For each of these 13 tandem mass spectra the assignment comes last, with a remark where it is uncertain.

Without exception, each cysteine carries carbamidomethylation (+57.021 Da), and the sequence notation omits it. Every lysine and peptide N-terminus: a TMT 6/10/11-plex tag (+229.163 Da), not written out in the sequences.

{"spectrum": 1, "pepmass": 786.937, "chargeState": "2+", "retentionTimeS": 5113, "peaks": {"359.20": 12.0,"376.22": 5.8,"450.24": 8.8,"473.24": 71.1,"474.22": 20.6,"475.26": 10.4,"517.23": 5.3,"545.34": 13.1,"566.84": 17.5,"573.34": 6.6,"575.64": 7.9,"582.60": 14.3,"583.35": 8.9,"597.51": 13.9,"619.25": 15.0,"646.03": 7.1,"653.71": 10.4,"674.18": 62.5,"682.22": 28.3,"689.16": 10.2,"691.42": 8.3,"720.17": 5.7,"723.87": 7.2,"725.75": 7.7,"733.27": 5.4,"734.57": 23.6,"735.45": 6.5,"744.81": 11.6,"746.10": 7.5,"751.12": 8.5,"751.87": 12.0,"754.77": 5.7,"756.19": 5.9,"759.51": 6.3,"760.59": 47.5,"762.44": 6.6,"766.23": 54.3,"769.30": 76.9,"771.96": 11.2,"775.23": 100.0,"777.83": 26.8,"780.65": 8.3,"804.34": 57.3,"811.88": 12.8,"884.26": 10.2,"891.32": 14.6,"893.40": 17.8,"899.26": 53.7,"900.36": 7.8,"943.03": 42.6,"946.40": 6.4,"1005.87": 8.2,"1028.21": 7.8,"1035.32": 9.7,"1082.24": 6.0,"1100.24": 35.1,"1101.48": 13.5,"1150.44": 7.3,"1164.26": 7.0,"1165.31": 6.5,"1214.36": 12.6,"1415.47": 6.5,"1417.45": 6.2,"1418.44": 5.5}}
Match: EWEPLSEPK
Conf.: confident
Theoretical neutral mass: 1571.8601 Da
Backbone bonds with an ion: 6 of 8
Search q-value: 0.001
Source protein: Calcium/calmodulin-dependent protein kinase kinase 2 (Camkk2, Q8C078)
Measured neutral mass: 1571.859 Da
Order not shown by the fragments: P4-L5, S6-E7
Explained peaks: b1 or y1-NH3 = 359.20, y1 = 376.22, y6^2 = 450.24, y2 = 473.24, y2 13C = 474.22, a2 = 517.23, b2 = 545.34, a3 = 646.03, b3 = 674.18, y4 = 689.16, precursor-H2O^2 = 777.83, b5 = 884.26, y6 = 899.26, y6 13C = 900.36, y7 = 1028.21, b7-H2O = 1082.24, b7 = 1100.24, y8 = 1214.36

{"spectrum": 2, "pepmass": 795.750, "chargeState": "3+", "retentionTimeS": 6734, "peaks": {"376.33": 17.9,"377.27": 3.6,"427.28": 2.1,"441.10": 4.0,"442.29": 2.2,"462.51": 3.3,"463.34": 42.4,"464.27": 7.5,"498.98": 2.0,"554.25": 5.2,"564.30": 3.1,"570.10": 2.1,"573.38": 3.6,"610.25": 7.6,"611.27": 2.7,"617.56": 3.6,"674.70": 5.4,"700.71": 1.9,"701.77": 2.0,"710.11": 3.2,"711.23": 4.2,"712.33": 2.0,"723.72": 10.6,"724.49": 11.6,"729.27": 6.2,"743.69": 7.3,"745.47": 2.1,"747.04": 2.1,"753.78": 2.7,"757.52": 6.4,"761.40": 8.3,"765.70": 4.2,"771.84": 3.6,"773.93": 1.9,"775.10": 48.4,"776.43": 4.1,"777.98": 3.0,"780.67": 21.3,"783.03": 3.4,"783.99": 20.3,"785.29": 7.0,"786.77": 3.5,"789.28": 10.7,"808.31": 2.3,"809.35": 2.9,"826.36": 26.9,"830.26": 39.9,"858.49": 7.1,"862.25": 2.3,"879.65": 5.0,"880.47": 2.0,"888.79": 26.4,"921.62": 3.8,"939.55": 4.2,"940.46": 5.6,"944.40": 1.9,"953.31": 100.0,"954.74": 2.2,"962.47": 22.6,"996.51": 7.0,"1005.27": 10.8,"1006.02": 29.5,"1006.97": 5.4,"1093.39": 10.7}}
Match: LAQECNSLSDVLDTFSK
Conf.: probable
Theoretical neutral mass: 2384.2299 Da
Backbone bonds with an ion: 6 of 16
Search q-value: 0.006
Measured neutral mass: 2384.228 Da
Order not shown by the fragments: L1-C5, N6-V11, D13-T14
Explained peaks: y1 = 376.33, y1 13C = 377.27, y2 = 463.34, y2 13C = 464.27, y3 = 610.25, y3 13C = 611.27, b11^2 = 723.72, y12^2 = 777.98, b12^2 = 780.67, y5 = 826.36, b14^2 = 888.79, y6 = 939.55, b15-H2O^2 = 953.31, b16^2 = 1005.27

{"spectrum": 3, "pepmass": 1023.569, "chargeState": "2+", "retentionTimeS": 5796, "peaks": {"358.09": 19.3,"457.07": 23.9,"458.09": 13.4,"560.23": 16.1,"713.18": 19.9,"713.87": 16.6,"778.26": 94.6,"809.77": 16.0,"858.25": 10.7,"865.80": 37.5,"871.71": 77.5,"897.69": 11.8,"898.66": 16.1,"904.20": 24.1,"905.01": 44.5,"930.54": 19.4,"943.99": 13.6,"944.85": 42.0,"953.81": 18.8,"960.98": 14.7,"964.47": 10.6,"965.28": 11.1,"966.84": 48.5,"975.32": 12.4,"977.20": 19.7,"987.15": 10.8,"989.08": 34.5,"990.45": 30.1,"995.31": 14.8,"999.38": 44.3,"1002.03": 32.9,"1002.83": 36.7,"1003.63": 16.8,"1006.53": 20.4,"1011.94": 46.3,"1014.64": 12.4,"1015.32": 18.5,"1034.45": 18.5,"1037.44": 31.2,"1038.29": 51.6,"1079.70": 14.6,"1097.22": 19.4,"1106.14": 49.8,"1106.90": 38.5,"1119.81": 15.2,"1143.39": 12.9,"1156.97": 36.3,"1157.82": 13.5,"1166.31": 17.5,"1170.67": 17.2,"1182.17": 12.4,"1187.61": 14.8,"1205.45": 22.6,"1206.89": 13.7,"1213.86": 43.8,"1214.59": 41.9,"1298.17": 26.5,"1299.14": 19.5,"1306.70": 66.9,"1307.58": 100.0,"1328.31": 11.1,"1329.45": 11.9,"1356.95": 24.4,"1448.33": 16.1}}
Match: LDFLGEGQFATVYK
Conf.: possible
Measured neutral mass: 2045.123 Da
Explained peaks: precursor-H2O^2 = 1014.64, b10 = 1307.58

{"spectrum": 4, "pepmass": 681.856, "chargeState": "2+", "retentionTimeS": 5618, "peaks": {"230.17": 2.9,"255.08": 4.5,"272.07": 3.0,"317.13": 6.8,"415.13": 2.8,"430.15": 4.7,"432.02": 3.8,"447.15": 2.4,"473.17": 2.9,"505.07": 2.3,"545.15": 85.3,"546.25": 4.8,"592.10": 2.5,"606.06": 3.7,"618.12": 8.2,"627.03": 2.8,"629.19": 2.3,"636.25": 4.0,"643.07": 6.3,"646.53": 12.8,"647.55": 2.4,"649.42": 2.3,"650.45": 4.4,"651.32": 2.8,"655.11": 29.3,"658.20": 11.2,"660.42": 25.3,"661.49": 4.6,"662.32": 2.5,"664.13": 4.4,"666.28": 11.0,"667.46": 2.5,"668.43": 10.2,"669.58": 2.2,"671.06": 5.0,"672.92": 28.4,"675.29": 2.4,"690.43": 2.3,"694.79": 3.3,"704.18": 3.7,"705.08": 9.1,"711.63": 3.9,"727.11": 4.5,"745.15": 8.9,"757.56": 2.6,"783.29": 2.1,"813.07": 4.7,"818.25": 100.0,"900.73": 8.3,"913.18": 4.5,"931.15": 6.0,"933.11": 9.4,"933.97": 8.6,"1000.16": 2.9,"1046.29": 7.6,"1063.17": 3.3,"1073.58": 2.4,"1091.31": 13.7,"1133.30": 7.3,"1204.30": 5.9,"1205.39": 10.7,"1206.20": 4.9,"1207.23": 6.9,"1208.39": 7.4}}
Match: SLDLSWCPR
Conf.: confident
Theoretical neutral mass: 1361.6965 Da
Backbone bonds with an ion: 7 of 8
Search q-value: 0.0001
Source protein: F-box/LRR-repeat protein 16 (Fbxl16, A2RT62)
Measured neutral mass: 1361.697 Da
Order not shown by the fragments: P8-R9
Explained peaks: y2 = 272.07, b1 = 317.13, b2 = 430.15, y3 = 432.02, b3 = 545.15, b3 13C = 546.25, y4 = 618.12, b4 = 658.20, precursor-H2O^2 = 672.92, y5 = 705.08, b5 = 745.15, y6 = 818.25, b6 = 931.15, y7 = 933.11, y8 = 1046.29, b7 = 1091.31

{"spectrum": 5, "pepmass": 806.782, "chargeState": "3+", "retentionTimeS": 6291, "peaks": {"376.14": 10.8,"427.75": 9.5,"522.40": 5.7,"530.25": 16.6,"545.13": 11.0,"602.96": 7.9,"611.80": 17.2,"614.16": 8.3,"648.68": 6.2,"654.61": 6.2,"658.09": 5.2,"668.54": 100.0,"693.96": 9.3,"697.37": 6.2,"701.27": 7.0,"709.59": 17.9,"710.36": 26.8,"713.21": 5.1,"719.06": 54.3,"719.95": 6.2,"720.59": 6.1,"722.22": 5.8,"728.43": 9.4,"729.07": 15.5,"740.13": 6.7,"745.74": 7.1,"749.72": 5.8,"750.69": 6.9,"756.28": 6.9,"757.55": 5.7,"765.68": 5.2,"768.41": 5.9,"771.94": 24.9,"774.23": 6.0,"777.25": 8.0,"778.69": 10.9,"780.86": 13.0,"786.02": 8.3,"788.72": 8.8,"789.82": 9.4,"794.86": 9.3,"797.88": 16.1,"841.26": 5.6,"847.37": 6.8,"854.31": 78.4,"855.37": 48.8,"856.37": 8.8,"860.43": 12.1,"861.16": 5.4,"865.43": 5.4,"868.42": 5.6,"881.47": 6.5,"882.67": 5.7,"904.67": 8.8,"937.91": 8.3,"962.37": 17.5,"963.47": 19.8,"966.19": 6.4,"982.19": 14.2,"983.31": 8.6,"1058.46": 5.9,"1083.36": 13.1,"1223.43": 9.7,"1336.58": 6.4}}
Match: LMPYLDPYITQPVIQIER
Conf.: probable
Theoretical neutral mass: 2417.3231 Da
Backbone bonds with an ion: 9 of 17
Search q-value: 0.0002
Source protein: Phosphoinositide 3-kinase regulatory subunit 4 (Pik3r4, Q8VD65)
Measured neutral mass: 2417.324 Da
Order not shown by the fragments: L1-L5, P12-V13, Q15-R18
Explained peaks: y7^2 = 427.75, b7^2 = 530.25, y4 = 545.13, b8^2 = 611.80, y5 = 658.09, b9^2 = 668.54, b10^2 = 719.06, y12^2 = 729.07, y13-H2O^2 = 777.25, b5 = 847.37, y7 = 854.31, y7 13C = 855.37, b14^2 = 937.91, b6 = 962.37, y9 = 1083.36

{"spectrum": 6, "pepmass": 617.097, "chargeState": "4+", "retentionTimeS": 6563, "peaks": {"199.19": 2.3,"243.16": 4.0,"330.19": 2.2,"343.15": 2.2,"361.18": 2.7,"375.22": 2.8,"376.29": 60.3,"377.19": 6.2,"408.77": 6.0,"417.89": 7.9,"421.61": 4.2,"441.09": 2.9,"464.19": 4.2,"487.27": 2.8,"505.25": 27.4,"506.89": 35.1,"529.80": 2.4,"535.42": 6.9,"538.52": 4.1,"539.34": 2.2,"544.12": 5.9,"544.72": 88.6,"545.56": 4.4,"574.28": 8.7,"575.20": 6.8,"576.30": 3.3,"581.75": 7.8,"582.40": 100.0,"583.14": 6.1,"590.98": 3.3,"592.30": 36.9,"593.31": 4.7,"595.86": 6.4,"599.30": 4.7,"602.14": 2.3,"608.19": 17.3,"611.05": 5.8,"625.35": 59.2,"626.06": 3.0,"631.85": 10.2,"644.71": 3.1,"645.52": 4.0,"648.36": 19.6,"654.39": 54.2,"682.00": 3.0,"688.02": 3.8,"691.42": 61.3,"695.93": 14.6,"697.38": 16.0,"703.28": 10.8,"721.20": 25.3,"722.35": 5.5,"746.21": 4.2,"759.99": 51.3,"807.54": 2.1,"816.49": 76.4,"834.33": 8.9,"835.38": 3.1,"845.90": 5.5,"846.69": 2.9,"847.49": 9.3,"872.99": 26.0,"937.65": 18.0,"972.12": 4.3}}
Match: RLEAAYTDLQQILESEK
Conf.: confident
Theoretical neutral mass: 2464.3579 Da
Backbone bonds with an ion: 8 of 16
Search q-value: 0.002
Source protein: Tubulin-specific chaperone A (Tbca, P48428)
Measured neutral mass: 2464.359 Da
Order not shown by the fragments: R1-L9
Explained peaks: y1 = 376.29, y1 13C = 377.19, y2-H2O = 487.27, y2 = 505.25, y3-H2O = 574.28, y3 = 592.30, y3 13C = 593.31, b9^2 = 631.85, b10^2 = 695.93, y4-H2O = 703.28, y4 = 721.20, y4 13C = 722.35, b11^2 = 759.99, b12^2 = 816.49, y5 = 834.33, y5 13C = 835.38, b13^2 = 872.99, b14^2 = 937.65

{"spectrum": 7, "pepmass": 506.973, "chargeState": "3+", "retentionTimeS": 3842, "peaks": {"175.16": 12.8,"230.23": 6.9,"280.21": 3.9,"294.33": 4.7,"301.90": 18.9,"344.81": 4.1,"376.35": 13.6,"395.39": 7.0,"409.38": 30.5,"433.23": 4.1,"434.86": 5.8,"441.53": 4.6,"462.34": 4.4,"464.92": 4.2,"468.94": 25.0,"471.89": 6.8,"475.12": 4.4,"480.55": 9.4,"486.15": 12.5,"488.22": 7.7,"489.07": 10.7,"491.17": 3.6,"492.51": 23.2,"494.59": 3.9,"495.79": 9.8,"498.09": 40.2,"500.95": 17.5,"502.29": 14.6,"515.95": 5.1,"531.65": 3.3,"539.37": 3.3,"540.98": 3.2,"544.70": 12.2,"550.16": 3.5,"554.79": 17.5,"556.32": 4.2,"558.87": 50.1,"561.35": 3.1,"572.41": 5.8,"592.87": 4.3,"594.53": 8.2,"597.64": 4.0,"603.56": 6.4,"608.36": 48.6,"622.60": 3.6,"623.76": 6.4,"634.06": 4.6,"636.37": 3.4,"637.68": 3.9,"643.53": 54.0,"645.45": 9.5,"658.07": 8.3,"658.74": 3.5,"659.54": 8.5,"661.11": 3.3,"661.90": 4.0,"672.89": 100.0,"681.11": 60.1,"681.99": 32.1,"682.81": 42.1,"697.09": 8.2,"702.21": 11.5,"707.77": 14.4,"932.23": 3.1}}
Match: KTEWLVER
Conf.: confident
Theoretical neutral mass: 1517.8972 Da
Backbone bonds with an ion: 5 of 7
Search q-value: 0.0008
Source protein: Mitochondrial intermediate peptidase (Mipep, A6H611)
Measured neutral mass: 1517.897 Da
Order not shown by the fragments: K1-E3
Explained peaks: y1 = 175.16, b3^2 = 409.38, precursor-H2O^3 = 500.95, b4^2 = 502.29, b5^2 = 558.87, b6^2 = 608.36, b7^2 = 672.89, y5 = 702.21

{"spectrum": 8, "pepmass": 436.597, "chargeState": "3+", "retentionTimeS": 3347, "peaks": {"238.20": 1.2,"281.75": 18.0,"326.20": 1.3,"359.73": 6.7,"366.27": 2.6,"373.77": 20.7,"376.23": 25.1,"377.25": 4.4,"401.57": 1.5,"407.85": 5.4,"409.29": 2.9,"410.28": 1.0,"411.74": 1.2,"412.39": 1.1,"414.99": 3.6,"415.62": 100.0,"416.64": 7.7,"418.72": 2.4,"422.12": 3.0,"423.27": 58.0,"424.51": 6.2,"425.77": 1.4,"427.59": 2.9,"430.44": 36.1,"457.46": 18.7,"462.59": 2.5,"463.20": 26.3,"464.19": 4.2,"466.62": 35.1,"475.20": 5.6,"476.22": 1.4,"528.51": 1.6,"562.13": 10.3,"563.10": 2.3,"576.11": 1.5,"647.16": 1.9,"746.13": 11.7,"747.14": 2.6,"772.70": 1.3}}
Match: TVCGVVSK
Conf.: confident
Theoretical neutral mass: 1306.7685 Da
Backbone bonds with an ion: 4 of 7
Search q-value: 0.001
Source protein: Hexokinase-1 (Hk1, P17710)
Measured neutral mass: 1306.769 Da
Order not shown by the fragments: T1-C3, G4-V5
Explained peaks: y3^2 = 281.75, y5^2 = 359.73, b5^2 = 373.77, y1 = 376.23, y1 13C = 377.25, b6^2 = 423.27, y2 = 463.20, y2 13C = 464.19, b7^2 = 466.62, y3 or a3 = 562.13, b5 = 746.13, b5 13C = 747.14

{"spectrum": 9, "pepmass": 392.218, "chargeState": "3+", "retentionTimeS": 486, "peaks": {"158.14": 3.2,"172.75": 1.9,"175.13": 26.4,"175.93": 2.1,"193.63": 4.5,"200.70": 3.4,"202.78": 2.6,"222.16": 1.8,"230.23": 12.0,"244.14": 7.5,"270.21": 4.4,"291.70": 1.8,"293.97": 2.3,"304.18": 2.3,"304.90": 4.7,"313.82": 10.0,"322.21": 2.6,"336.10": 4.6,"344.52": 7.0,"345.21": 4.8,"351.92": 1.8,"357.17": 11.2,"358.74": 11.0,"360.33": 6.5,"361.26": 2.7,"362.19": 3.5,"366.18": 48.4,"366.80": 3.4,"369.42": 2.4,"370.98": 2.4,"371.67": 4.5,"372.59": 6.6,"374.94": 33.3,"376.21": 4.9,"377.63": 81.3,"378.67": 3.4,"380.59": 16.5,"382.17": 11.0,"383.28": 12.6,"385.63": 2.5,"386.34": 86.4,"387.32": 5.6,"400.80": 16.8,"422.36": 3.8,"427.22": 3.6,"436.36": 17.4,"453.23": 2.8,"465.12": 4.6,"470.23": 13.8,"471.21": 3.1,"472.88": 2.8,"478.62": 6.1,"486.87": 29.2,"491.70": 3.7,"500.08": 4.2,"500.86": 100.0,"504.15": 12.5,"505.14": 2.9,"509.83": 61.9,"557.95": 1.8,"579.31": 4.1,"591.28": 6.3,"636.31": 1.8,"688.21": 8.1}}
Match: RTPSEAER
Conf.: confident
Theoretical neutral mass: 1173.6305 Da
Backbone bonds with an ion: 6 of 7
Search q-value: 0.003
Source protein: Numb-like protein (Numbl, O08919)
Measured neutral mass: 1173.632 Da
Order not shown by the fragments: R1-T2
Explained peaks: y1 = 175.13, y2 = 304.18, y3-H2O = 357.17, y3 = 374.94, b5^2 = 400.80, b6^2 = 436.36, b2-NH3 = 470.23, b2-NH3 13C = 471.21, b7^2 = 500.86, y4 = 504.15, y4 13C = 505.14, y5 = 591.28, y6 = 688.21

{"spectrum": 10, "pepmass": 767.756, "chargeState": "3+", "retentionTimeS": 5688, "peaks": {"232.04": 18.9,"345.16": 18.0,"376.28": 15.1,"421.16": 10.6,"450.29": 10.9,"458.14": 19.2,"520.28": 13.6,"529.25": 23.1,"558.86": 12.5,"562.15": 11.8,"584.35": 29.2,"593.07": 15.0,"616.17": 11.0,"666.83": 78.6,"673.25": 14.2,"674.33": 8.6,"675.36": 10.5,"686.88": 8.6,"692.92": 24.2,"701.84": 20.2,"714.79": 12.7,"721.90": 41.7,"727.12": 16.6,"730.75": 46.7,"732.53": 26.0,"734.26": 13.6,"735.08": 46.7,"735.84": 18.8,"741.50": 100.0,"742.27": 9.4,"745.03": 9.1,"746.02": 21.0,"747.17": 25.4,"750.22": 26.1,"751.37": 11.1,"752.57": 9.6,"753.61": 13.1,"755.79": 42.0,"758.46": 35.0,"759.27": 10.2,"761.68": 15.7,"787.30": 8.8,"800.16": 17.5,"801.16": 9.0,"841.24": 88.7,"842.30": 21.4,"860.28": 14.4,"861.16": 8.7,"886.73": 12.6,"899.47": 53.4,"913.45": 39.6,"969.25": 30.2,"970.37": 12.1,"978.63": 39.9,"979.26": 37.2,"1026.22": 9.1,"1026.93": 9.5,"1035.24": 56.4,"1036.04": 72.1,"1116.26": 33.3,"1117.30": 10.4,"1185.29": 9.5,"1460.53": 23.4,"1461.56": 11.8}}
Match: AGTVNGAVGTQFQPQSALLGR
Conf.: confident
Theoretical neutral mass: 2300.2440 Da
Backbone bonds with an ion: 12 of 20
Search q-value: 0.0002
Source protein: Metastasis-associated protein MTA3 (Mta3, Q924K8)
Measured neutral mass: 2300.246 Da
Order not shown by the fragments: A1-G6, T10-Q11, P14-Q15, G20-R21
Explained peaks: y2 = 232.04, y3 = 345.16, y8^2 = 421.16, y4 = 458.14, b10-H2O^2 = 520.28, y5 or b10^2 = 529.25, y10^2 = 558.86, b11-H2O^2 = 584.35, b11^2 = 593.07, y6 = 616.17, b12^2 = 666.83, y12^2 = 673.25, y13^2 = 701.84, b13-H2O^2 = 721.90, y7-NH3 = 727.12, b13^2 = 730.75, precursor-H2O^3 = 761.68, y15^2 = 787.30, b7 = 800.16, b7 13C = 801.16, y8 = 841.24, y8 13C = 842.30, b16^2 = 886.73, b8 = 899.47, y9 = 969.25, y9 13C = 970.37, b18^2 = 978.63, b19^2 = 1036.04, y10 = 1116.26, y10 13C = 1117.30, b11 = 1185.29, b13 = 1460.53, b13 13C = 1461.56

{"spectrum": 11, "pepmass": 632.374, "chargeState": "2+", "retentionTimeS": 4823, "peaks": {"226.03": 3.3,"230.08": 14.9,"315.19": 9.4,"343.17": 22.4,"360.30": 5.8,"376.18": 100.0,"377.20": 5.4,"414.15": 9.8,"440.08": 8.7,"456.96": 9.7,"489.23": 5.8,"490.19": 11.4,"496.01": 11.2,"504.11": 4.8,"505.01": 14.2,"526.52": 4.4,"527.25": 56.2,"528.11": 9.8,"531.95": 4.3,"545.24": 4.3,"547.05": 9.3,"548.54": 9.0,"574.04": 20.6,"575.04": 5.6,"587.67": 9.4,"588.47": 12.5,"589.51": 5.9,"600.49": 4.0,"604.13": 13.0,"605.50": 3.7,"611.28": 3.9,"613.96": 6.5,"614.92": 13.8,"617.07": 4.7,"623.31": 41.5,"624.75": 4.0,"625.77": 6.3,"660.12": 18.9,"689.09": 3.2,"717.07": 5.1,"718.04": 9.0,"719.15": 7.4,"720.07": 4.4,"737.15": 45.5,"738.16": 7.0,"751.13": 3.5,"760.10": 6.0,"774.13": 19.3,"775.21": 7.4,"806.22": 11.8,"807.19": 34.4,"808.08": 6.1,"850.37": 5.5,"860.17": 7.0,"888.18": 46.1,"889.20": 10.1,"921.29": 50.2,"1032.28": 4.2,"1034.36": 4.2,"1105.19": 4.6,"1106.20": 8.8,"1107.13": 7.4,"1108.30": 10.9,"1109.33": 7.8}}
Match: LFGIFPQGR
Conf.: confident
Theoretical neutral mass: 1262.7338 Da
Backbone bonds with an ion: 6 of 8
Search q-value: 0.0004
Source protein: Choline kinase alpha (Chka, O54804)
Measured neutral mass: 1262.733 Da
Order not shown by the fragments: P6-Q7, G8-R9
Explained peaks: a1 = 315.19, b1 = 343.17, y4-NH3 = 440.08, y4 = 456.96, b2 = 490.19, b3 = 547.05, y5 = 604.13, precursor-H2O^2 = 623.31, b4 = 660.12, y6 = 717.07, y7 = 774.13, y7 13C = 775.21, b5 = 807.19, b5 13C = 808.08, y8 = 921.29, b7 = 1032.28

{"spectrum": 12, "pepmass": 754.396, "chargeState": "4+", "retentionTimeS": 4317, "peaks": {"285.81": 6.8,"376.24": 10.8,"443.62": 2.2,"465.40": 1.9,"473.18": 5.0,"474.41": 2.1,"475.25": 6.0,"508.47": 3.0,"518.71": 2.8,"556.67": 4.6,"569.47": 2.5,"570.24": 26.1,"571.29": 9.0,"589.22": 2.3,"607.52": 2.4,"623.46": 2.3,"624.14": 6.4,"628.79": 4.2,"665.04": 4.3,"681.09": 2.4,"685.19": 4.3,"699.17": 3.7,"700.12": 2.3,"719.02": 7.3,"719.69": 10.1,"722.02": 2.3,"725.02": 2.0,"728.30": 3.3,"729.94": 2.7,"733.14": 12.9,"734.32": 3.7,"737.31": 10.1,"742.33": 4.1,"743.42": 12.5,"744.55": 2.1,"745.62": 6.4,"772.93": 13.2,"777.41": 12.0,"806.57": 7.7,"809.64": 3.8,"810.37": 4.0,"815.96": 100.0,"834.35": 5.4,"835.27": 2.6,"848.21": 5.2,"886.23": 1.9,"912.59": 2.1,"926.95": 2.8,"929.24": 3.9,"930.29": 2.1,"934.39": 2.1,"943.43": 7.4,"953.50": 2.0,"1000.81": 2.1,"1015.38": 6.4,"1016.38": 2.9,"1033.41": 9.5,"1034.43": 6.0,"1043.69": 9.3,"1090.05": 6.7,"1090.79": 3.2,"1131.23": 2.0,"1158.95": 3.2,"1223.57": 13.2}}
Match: LDLNMLSDSENPQHLELHEPPK
Conf.: confident
Theoretical neutral mass: 3013.5585 Da
Backbone bonds with an ion: 9 of 21
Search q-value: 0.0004
Source protein: Protein piccolo (Pclo, Q9QYX7)
Measured neutral mass: 3013.555 Da
Order not shown by the fragments: L1-N4, M5-L6, S7-E10, N11-E16
Explained peaks: y1 = 376.24, y2 = 473.18, y3 = 570.24, b4 = 685.19, b18^3 = 772.93, y11^2 or y18^3 = 777.41, b19^3 = 815.96, y12^2 = 834.35, b16^2 = 1033.41, y16^2 = 1043.69, b17^2 = 1090.05, b19^2 = 1223.57

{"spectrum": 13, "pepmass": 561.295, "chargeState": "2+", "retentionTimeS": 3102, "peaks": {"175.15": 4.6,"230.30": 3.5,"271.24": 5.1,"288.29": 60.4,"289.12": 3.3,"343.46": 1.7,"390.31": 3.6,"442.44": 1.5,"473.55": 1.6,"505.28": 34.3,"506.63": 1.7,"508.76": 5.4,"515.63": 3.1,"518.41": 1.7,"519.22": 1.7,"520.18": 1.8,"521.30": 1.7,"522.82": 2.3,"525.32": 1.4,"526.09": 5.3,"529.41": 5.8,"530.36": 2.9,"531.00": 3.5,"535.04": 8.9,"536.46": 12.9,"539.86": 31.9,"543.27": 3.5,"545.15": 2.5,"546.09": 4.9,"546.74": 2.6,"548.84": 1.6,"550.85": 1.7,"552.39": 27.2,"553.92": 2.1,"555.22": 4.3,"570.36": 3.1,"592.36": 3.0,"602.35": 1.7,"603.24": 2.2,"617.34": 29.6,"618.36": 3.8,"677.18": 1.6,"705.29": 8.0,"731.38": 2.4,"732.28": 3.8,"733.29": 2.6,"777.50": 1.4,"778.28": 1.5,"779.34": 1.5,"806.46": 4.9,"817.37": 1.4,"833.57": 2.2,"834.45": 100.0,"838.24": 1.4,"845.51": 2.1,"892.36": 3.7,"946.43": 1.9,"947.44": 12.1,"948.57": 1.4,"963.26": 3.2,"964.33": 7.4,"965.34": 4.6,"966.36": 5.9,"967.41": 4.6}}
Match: CDSLELR
Conf.: probable
Theoretical neutral mass: 1120.5749 Da
Backbone bonds with an ion: 6 of 6
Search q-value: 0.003
Source protein: BRCA1-associated protein (Brap, Q99MP8)
Measured neutral mass: 1120.575 Da
Order not shown by the fragments: none
Explained peaks: y1 = 175.15, y2-NH3 = 271.24, y2 = 288.29, b1 = 390.31, b2 = 505.28, precursor-H2O^2 = 552.39, b3 = 592.36, y5 = 617.34, y5 13C = 618.36, b4 = 705.29, y6 = 732.28, b5 = 834.45, b6 = 947.44, b6 13C = 948.57

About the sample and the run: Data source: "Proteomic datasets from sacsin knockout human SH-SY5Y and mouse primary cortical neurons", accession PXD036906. Sample: Mus musculus. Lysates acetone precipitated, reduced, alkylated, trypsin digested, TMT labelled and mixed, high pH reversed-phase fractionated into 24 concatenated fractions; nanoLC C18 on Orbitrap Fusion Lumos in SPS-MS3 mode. Protease: trypsin. Fragmented by CID. The fragment scans are low resolution (about ±0.5 m/z).